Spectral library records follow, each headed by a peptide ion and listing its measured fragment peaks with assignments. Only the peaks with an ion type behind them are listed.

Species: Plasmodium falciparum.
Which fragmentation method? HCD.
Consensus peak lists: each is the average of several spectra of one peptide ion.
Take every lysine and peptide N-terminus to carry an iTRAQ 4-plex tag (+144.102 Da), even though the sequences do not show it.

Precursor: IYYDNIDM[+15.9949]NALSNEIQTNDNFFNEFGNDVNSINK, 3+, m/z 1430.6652
<peaks>
136.0761=12 imm Y
145.1089=30 cleaved tag
202.0828=15 SN internal
212.1036=7 QT-H2O internal
216.0984=9 TN internal
226.0826=7 NE-H2O internal
228.1345=6 NI internal
230.0776=14 DN internal
230.1140=5 QT internal
230.1984=9 a1
234.1245=5 NF-CO internal
244.0934=19 NE internal
258.1938=19 b1
262.1192=8 NF internal
287.0990=5 GND internal
291.2151=73 y1
331.1255=19 SNE internal
344.1221=6 NDN internal
357.1778=5 NEI internal
388.2319=17 y2-NH3
391.1617=9 FNE internal
405.2585=100 y2
421.2581=22 b2
434.1682=5 FGND internal
442.1585=5 YYD internal
444.2103=8 LSNE internal
518.3429=28 y3
556.2032=8 YYDN internal
556.3264=13 a3
584.3215=19 b3
605.3756=37 y4
699.3484=65 b4
702.3925=9 y5-NH3
719.4189=49 y5
785.3979=7 a5
813.3927=73 b5
818.4878=23 y6
898.4820=12 a6
926.4762=46 b6
933.5136=14 y7
1024.4845=7 b7-NH3
1041.5023=57 b7
1047.5601=7 y8
1087.5546=8 y9-NH3
1104.5792=31 y9
1172.5457=13 y19-NH3++
1251.6476=16 y10
1380.6957=6 y11
1494.7357=7 y12
</peaks>
Estimated probability: 0.99